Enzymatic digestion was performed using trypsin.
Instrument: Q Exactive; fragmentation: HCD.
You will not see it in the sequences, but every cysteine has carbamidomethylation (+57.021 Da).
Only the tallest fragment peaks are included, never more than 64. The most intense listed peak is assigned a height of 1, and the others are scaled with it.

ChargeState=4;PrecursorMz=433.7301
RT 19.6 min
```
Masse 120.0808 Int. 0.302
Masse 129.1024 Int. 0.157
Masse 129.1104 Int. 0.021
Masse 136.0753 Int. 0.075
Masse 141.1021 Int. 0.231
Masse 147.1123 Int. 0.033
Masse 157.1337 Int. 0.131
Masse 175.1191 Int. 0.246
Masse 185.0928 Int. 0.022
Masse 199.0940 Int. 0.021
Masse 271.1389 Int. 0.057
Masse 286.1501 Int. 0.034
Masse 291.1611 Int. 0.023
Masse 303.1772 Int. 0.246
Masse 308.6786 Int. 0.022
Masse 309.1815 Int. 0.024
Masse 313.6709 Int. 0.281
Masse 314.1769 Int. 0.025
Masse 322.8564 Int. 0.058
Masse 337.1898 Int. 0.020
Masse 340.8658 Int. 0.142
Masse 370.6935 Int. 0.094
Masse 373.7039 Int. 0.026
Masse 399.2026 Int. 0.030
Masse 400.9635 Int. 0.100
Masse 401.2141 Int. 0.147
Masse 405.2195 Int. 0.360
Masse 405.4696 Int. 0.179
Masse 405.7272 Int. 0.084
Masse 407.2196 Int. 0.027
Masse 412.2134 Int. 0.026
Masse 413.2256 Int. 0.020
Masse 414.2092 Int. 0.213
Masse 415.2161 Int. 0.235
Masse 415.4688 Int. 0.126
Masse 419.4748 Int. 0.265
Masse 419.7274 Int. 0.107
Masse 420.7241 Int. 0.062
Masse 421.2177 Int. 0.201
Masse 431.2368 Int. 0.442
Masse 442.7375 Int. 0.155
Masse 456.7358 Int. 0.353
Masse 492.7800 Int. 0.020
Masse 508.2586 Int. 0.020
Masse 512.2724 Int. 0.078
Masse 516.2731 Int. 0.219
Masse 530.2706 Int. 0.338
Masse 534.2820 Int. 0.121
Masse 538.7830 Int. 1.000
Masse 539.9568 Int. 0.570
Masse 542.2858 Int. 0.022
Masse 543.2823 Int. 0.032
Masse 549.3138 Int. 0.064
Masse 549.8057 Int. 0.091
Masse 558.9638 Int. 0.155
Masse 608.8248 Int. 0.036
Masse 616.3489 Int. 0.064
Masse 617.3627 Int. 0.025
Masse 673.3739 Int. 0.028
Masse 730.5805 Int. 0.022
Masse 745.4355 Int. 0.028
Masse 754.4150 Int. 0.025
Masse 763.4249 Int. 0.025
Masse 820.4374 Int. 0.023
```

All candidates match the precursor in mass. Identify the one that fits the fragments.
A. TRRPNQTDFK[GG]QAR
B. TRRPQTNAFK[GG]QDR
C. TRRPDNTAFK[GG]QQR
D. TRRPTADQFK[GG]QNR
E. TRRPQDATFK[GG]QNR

TRRPDNTAFK[GG]QQR, candidate C. Matched fragment ions of the b and y series: 4 for A, 1 for B, 11 for C, 1 for D and 2 for E.

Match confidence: high, 99%
Interpreted peaks: y1+ = 175.12; y2+ = 303.18; y3+ = 431.24; y4+ = 673.37; y4++ = 337.19; y5+ = 820.44; b5++ = 313.67; b6++ = 370.69; b7++ = 421.22; b8++ = 456.74; b9++ = 530.27; y2-NH3+ = 286.15; y3-H2O+ = 413.23; y3-NH3+ = 414.21; b7-H2O++ = 412.21; imm(F) = 120.08